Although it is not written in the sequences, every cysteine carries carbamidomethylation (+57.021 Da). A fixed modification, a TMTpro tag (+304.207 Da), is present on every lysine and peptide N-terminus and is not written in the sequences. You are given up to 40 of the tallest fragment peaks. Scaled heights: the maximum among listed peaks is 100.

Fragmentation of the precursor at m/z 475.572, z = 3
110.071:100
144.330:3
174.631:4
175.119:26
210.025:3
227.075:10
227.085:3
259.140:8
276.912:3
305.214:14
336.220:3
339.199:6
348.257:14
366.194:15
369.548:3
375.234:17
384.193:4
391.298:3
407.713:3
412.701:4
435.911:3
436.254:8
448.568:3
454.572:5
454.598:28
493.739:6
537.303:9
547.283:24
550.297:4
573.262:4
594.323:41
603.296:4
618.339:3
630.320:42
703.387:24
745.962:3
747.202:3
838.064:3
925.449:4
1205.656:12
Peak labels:
  110.071 immonium H
  630.320 y6-CH4SO+
  594.323 b3+
  175.119 y1+
  547.283 y5+
  375.234 y3+
  366.194 b4++
  305.214 intact tag
  537.303 b2+
  259.140 y2-NH3+
  436.254 b1+
  925.449 y9-CH4SO+
Peptide candidates:
#1 MTGHM(ox)GDVTR [secure, 98%]
Modified residues: oxidation on M5
Bond coverage: 7 of 9
Residues whose order the peaks leave open: G6-D7, V8-T9

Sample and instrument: Digested with trypsin. Data were collected on Orbitrap Exploris 480. Fragment m/z values are singly charged equivalents where a charge could be assigned, and as recorded otherwise.